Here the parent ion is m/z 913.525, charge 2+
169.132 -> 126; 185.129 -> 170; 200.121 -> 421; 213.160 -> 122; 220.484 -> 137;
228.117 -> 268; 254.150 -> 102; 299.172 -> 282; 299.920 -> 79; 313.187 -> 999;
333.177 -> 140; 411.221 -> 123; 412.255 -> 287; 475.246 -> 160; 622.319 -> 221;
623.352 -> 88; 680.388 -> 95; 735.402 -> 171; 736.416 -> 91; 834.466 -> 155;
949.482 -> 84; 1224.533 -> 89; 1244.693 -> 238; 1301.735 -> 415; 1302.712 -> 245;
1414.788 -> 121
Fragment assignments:
185.129: b2
213.160: VI internal
254.150: GPV internal
299.172: AQV internal
313.187: b3
333.177: y3
411.221: PVVD internal
412.255: b4
475.246: y5
622.319: y6
735.402: y7
834.466: y8
949.482: y9
1244.693: y12
1301.735: y13
1414.788: y14
What it could be: {"IAQVIGPVVDVLFAAGEK": 0.99}
Matched intensity: 70%
Protein: ATP synthase subunit beta (atpD, Q97PT6)
Location: 6-23
Species: Streptococcus pneumoniae
Residues the ladder does not order: I1-A2, P7-V9, G16-K18

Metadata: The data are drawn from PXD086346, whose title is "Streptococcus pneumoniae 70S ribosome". The material is from Streptococcus pneumoniae TIGR4. Conditions of this sample: strain: TIGR4; material: purified 70S ribosome; genotype: wild type; extract: in-gel trypsin digest, three gel slices. The digesting enzyme was trypsin. The data come from Q Exactive HF.